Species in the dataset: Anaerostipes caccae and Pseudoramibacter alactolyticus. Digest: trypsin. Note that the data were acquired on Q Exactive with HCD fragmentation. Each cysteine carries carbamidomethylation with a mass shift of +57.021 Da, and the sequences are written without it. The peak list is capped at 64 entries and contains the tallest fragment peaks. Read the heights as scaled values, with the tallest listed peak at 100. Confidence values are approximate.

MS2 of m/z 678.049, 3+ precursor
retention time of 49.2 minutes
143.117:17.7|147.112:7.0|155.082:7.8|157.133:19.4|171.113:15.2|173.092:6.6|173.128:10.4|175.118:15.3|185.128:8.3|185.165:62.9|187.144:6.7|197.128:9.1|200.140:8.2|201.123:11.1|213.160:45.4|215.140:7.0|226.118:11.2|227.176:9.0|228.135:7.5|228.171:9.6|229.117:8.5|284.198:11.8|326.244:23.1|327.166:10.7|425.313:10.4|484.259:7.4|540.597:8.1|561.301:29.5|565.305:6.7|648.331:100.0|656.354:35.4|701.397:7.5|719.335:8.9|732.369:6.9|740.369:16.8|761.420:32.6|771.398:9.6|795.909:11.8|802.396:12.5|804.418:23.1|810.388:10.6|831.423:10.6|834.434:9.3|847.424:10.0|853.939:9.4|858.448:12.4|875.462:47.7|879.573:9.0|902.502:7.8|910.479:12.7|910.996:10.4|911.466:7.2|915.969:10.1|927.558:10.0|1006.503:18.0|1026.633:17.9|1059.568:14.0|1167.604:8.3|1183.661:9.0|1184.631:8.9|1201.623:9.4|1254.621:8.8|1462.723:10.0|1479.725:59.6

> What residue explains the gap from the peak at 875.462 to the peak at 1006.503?
Gap: 131.041 | Match: methionine (M) | Residue mass: 131.040

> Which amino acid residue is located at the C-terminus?
It is arginine (R).

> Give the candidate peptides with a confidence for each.
#1 VLLVKPQTFMNLSGESLR	secure

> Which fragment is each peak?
{"173.13": "internal LS-CO", "175.12": "y1", "185.17": "a2", "200.14": "internal NL-CO", "201.12": "internal LS", "213.16": "b2", "226.12": "internal PQ", "227.18": "internal LL", "228.14": "internal NL", "228.17": "internal VK", "326.24": "b3", "327.17": "internal PQT", "425.31": "b4", "561.30": "y5", "648.33": "y6", "740.37": "y13++", "761.42": "y7", "795.91": "y14-NH3++", "804.42": "y14++", "853.94": "y15++", "858.45": "y8-NH3", "875.46": "y8", "879.57": "b8", "910.48": "y16++", "1006.50": "y9", "1026.63": "b9", "1254.62": "y11", "1462.72": "y13-NH3", "1479.73": "y13"}

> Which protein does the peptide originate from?
Peptidyl-tRNA hydrolase (pth, B0MFR5, Anaerostipes caccae), residues 56 to 73.

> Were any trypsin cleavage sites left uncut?
No site was missed.

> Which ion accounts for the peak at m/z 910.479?
The ion observed at m/z 910.479 is y16++. It represents the last 16 residues (LVKPQTFMNLSGESLR), charge 2+.